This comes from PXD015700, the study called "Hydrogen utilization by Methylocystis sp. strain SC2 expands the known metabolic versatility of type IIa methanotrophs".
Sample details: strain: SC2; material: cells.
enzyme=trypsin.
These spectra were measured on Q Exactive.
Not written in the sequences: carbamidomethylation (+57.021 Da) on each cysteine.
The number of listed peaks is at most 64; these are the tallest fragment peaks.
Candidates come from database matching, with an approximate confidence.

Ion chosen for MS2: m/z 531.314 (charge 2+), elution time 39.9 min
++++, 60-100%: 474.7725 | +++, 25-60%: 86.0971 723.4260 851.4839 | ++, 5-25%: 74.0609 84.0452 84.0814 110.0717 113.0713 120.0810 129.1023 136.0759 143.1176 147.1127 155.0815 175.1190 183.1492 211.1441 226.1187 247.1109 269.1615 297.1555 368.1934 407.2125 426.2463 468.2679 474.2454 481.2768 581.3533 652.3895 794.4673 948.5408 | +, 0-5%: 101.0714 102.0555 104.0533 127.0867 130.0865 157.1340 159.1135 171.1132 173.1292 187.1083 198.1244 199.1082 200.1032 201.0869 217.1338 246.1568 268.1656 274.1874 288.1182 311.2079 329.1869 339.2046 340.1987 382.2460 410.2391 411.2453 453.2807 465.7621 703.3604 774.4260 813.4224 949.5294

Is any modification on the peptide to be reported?
Modifications to report: none.

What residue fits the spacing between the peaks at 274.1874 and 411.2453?
The step is 137.0579; histidine (H) has residue mass 137.0589 and matches it.

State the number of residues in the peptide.
11 residues in total.

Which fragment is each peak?
175.12 y1 +R, 274.19 y2 +V, 411.25 y3 +H, 468.27 y4 +G, 581.35 y5 +I, 652.39 y6 +A, 723.43 y7 +A, 794.47 y8 +A, 851.48 y9 +G, 426.25 y9++, 948.54 y10 +P, 474.77 y10++, 211.14 b2 +LP, 268.17 b3 +G, 339.20 b4 +A, 410.24 b5 +A, 481.28 b6 +A, 183.15 a2, 311.21 a4, 382.25 a5, 453.28 a6, 127.09 int(PG-CO), 143.12 int(IG-CO), 155.08 int(PG), 171.11 int(IG), 200.10 int(GAA), 226.12 int(PGA), 297.16 int(PGAA), 368.19 int(PGAAA), 86.10 L/I immonium, 110.07 H immonium

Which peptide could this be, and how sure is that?
#1 LPGAAAIGHVR: 99%

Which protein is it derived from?
Amidophosphoribosyltransferase (purF, A0A3G8M302, Methylocystis rosea), residues 93 to 103.

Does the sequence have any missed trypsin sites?
None were missed.

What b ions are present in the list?
b2, b3, b4, b5 and b6.